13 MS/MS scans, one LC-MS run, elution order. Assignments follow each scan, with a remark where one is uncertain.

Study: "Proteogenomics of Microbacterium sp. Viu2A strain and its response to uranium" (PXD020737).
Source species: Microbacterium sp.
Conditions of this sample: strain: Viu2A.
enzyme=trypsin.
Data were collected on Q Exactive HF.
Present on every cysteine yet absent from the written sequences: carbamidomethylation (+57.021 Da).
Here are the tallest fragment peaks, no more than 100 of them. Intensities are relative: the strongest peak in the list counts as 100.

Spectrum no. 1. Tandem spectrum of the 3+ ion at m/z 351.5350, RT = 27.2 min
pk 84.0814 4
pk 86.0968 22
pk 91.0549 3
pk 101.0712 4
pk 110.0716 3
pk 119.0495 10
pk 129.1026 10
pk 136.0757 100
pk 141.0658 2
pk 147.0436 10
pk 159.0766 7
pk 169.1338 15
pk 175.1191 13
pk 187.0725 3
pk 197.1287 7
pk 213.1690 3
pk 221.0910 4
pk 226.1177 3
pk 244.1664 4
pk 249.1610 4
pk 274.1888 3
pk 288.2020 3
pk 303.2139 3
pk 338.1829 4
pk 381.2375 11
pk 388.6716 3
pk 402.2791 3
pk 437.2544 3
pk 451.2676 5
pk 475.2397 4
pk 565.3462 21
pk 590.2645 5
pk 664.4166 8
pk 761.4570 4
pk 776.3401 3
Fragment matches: y2 +RK at 303.2139, y3 +V at 402.2791, y4 +Y at 565.3462, y5 +V at 664.4166, y6 +P at 761.4570, y6(2+) at 381.2375, b2 +YG at 221.0910, y1-H2O at 129.1026, internal PV-CO at 169.1338, internal PV at 197.1287, internal GAP at 226.1177, immonium K-NH3 at 84.0814, immonium Y at 136.0757
Rank 1: YGAPVYVRK - 0.99
Modified residues: none; Precursor error: +1.6 ppm

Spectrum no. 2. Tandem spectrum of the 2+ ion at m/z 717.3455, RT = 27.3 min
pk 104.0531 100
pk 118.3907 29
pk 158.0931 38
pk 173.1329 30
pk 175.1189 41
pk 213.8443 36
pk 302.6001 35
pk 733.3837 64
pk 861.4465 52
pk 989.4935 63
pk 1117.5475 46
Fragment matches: y1 +R at 175.1189, y6 at 733.3837, y7 +Q at 861.4465, y8 +Q at 989.4935, y9 +Q at 1117.5475, a2 at 158.0931, immonium M at 104.0531
Rank 1: NAMQQQSQTLER - 0.90
Modified residues: none; Precursor error: +2.5 ppm

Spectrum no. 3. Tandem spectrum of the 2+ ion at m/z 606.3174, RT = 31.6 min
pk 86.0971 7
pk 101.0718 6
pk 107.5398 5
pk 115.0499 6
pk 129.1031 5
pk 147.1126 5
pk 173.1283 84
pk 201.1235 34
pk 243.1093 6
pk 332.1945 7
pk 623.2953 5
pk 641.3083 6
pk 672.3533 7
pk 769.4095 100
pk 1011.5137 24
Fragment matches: y1 +K at 147.1126, y6 at 672.3533, y7 +P at 769.4095, y10 +GGQ at 1011.5137, b2 +SL at 201.1235, y1-H2O at 129.1031, a2 at 173.1283, internal GG at 115.0499, internal GGQ at 243.1093, immonium L/I at 86.0971, immonium Q at 101.0718
Rank 1: SLGGQPPEAVEK - 0.90
Modified residues: none; Precursor error: +0.7 ppm

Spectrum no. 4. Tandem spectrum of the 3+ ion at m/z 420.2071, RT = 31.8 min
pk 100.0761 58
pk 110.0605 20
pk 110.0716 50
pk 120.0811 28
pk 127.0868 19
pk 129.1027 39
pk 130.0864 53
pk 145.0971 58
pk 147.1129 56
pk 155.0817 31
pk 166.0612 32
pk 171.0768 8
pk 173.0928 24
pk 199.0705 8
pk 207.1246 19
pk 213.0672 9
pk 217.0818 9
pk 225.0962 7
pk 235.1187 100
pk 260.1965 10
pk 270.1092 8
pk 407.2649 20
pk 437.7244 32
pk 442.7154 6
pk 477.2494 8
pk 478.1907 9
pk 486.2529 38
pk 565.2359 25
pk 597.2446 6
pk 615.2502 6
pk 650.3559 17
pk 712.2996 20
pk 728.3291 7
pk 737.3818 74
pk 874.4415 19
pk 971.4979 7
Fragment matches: y1 +K at 147.1129, y2 +I at 260.1965, y3 +F at 407.2649, y6 +GAD at 650.3559, y7 +S at 737.3818, y8 +H at 874.4415, y8(2+) at 437.7244, y9 +P at 971.4979, y9(2+) at 486.2529, b2 +AT at 173.0928, y1-H2O at 129.1027, y1-NH3 at 130.0864, y9-H2O(2+) at 477.2494, b2-H2O at 155.0817, b3-H2O at 270.1092, a2 at 145.0971, internal TD-H2O at 199.0705, internal PH-CO at 207.1246, internal TD at 217.0818, internal HS at 225.0962, internal PH at 235.1187, internal PHSGAD at 565.2359, immonium H at 110.0716, immonium F at 120.0811
Rank 1: ATDPHSGADFIK - 0.99
Modified residues: none; Precursor error: +0.4 ppm

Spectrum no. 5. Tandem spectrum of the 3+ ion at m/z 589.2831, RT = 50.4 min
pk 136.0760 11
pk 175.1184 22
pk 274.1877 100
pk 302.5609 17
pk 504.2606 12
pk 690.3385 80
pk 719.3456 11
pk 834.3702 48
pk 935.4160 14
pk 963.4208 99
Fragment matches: y1 +R at 175.1184, y2 +V at 274.1877, y6 at 690.3385, b4 at 504.2606, b7 +TGG at 719.3456, b8 +D at 834.3702, b9 +E at 963.4208, a9 at 935.4160
Rank 1: RAFETGGDELTAEDVR - 0.90
Modified residues: none; Precursor error: -0.2 ppm

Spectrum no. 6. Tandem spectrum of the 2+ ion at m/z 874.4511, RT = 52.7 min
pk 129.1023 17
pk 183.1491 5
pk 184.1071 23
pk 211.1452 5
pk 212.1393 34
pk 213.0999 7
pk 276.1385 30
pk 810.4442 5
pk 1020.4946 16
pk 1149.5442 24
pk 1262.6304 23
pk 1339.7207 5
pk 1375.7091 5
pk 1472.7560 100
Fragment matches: y10 at 1020.4946, y11 +E at 1149.5442, y12 +I at 1262.6304, y13 +I at 1375.7091, y14 +P at 1472.7560, b2 +M[Oxidation]K at 276.1385, b2-CH4SO at 212.1393, internal PI-CO at 183.1491, internal PI at 211.1452
Rank 1: M[Oxidation]KPIIESTVGIRGTDD - 0.90
Modified residues: oxidation on M1; Precursor error: +3.1 ppm

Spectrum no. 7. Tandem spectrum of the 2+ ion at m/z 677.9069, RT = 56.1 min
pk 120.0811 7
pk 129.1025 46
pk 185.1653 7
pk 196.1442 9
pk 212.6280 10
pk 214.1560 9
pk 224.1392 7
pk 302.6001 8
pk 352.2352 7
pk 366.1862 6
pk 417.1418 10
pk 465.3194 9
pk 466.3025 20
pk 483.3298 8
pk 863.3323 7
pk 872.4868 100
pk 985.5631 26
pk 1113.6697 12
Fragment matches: y8 at 872.4868, y9 +L at 985.5631, y10 +K at 1113.6697, b4 at 483.3298, b2-H2O at 224.1392, b3-H2O at 352.2352, b4-H2O at 465.3194, b4-NH3 at 466.3025, a2 at 214.1560
Rank 1: QLKLPESTVIAR - 0.90
Modified residues: none; Precursor error: +0.9 ppm

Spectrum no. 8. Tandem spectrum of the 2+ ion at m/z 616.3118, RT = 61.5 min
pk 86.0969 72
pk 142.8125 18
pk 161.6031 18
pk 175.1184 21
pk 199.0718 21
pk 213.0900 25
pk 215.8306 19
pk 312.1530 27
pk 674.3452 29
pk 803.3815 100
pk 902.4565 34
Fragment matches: y1 +R at 175.1184, y6 at 674.3452, y7 +E at 803.3815, y8 +V at 902.4565, b2-H2O at 199.0718, b3-H2O at 312.1530, immonium L/I at 86.0969
Rank 1: ESLVEDAALER - 0.90
Modified residues: none; Precursor error: -0.1 ppm

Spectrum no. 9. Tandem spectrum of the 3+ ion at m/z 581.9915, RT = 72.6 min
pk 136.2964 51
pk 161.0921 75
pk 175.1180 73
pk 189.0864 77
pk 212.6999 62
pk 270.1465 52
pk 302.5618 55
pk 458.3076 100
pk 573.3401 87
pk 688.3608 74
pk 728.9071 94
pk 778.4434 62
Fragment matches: y1 +R at 175.1180, y4 +VLA at 458.3076, y5 +D at 573.3401, y6 +D at 688.3608, y13(2+) at 728.9071, y14(2+) +V at 778.4434, b2 +ST at 189.0864, b3-H2O at 270.1465, a2 at 161.0921
Rank 1: STVIVRGETIDDVLAR - 0.90
Modified residues: none; Precursor error: +0.0 ppm

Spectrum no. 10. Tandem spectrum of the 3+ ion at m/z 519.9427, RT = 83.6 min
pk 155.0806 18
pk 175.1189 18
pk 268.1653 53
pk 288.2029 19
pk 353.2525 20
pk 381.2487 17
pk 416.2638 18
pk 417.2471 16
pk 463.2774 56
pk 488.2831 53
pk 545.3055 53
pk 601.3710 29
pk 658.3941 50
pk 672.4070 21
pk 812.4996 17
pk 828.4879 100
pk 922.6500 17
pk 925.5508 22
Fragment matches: y1 +R at 175.1189, y2 +L at 288.2029, y3 +E at 417.2471, y4 +A at 488.2831, y5 +L at 601.3710, y6 +A at 672.4070
Rank 1: IPSAASETEALAELR - 0.90
Modified residues: none; Precursor error: +1.1 ppm

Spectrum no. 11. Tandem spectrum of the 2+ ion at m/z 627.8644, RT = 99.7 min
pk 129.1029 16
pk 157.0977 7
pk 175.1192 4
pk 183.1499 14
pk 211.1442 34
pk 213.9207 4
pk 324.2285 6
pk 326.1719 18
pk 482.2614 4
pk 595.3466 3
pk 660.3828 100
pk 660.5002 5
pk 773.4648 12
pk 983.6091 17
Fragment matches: y1 +R at 175.1192, y6 at 660.3828, y7 +I at 773.4648, y9 +PL at 983.6091, b2 +GV at 157.0977, b5 +DPL at 482.2614, b6 +I at 595.3466, a2 at 129.1029, internal PL-CO at 183.1499, internal PL at 211.1442, internal PLI at 324.2285, internal DPL at 326.1719
Rank 1: GVDPLIPFVAAR - 0.90
Modified residues: none; Precursor error: +0.8 ppm

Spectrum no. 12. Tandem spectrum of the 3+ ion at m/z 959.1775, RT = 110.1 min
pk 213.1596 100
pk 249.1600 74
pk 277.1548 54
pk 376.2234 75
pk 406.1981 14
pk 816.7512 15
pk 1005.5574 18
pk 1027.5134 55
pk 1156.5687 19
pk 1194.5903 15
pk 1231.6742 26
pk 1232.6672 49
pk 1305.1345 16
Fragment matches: y9 at 1005.5574, y11 +PE at 1231.6742, b2 +IV at 213.1596, b3 +Y at 376.2234, internal YI-CO at 249.1600, internal YI at 277.1548, internal YIE at 406.1981
Rank 1: IVYIEPDVYRPAIDPEPSTDVFVLK - 0.60

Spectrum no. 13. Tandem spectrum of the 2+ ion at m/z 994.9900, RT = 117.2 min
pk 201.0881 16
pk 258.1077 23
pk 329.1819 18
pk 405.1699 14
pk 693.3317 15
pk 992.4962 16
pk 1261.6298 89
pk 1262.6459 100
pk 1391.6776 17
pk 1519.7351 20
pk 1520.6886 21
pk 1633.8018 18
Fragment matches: y6 at 693.3317, y8 +WL at 992.4962, y11 +PTA at 1261.6298, y13 +EE at 1519.7351, b2 +AE at 201.0881, b3 +G at 258.1077
Rank 1: AEGVLEEPTAWLFGNEAR - 0.90
Modified residues: none; Precursor error: +0.7 ppm